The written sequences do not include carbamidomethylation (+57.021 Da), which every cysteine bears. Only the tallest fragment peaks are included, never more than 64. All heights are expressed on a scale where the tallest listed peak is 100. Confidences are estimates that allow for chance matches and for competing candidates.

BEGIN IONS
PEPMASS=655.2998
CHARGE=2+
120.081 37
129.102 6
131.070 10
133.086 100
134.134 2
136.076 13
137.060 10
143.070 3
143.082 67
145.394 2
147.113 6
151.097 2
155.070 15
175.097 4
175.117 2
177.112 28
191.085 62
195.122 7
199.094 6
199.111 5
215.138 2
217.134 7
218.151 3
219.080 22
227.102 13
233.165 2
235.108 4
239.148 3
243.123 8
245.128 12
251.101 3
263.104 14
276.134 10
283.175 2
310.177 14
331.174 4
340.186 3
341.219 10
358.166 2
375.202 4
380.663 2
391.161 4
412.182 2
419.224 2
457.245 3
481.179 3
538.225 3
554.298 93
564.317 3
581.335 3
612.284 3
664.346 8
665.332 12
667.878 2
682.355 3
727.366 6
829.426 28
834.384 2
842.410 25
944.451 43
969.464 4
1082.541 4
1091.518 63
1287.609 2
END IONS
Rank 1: SMFDFQPFYK, probability 0.99
PTMs: none
Molecular formula: C64H84N12O16S
Precursor mass error: +0.1 ppm
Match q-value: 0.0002
Measured neutral mass: 1308.585 Da
Order taken from the database: S1-M2
Fragment ions: 554.298 is y4+ | 1091.518 is y8+ | 191.085 is a2+ | 944.451 is y7+ | 120.081 is imm F | 829.426 is y6+ | 219.080 is b2+ | 263.104 is int. FD | 310.177 is y2+ | 136.076 is imm Y | 665.332 is y5-NH3+ | 245.128 is int. PF | 276.134 is int. FQ | 217.134 is int. PF-CO | 147.113 is y1+ | 129.102 is y1-H2O+ | 235.108 is int. FD-CO | 391.161 is int. DFQ | 682.355 is y5+ | 457.245 is y3+ | 481.179 is b4+

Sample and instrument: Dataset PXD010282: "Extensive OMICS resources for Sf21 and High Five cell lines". The study's record names Spodoptera frugiperda and Trichoplusia ni. Sample details: strain: High Five; material: cells; extract: tryptic peptides, high pH reversed-phase prefractionated; method: MaxQuant Andromeda peak list, HCD FTMS. Digestion: trypsin. Peaks come from MaxQuant's processed lists, in which most multiply charged fragments are given as 1+.